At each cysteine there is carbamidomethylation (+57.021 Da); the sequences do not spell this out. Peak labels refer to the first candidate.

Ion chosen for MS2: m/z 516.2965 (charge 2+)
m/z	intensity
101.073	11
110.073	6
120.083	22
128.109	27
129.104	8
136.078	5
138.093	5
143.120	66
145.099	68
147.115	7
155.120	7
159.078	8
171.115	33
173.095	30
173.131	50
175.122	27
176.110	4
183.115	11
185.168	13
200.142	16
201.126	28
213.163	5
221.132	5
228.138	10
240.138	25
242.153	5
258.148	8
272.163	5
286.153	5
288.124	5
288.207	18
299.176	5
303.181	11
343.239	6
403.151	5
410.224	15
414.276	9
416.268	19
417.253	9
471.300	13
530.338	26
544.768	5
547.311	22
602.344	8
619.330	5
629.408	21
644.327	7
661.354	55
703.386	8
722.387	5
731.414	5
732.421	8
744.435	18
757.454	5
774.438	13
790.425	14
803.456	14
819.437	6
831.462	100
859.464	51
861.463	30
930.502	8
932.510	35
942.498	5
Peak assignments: {"y1 +R": 175.122, "y2 +Q": 303.181, "y3 +L": 416.268, "y4 +M": 547.311, "y5 +N": 661.354, "y6 +L": 774.438, "y7 +G": 831.462, "y8 +T": 932.510, "b2 +VT": 201.126, "b3 +G": 258.148, "y2-NH3": 286.153, "y5-NH3": 644.327, "b2-H2O": 183.115, "b3-H2O": 240.138, "a2": 173.131, "internal TGL": 272.163, "Q immonium": 101.073}
ID: VTGLNMLQR
ID confidence: 99%
Mods: none
Chemical formula: C43H78N14O13S
Calculated monoisotopic mass: 1030.5593 Da
Precursor mass error: +18.5 ppm
Intensity explained: 39%
Bond coverage: 8 of 8
Measured neutral mass: 1030.578 Da

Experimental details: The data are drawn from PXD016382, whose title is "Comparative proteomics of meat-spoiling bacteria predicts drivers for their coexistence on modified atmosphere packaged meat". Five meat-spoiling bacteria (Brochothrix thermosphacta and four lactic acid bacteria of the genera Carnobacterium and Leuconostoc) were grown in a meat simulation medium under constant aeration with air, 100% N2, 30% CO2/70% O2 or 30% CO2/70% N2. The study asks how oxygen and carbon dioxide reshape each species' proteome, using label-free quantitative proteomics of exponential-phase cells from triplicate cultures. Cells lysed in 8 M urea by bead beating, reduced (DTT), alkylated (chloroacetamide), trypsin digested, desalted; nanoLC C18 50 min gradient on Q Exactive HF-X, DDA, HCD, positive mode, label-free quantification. Sample conditions: material: bacterial cells; medium: meat simulation medium; time: exponential growth phase. The protein sample was treated with trypsin for digestion. Spectra from Q Exactive HF-X, fragmentation method HCD.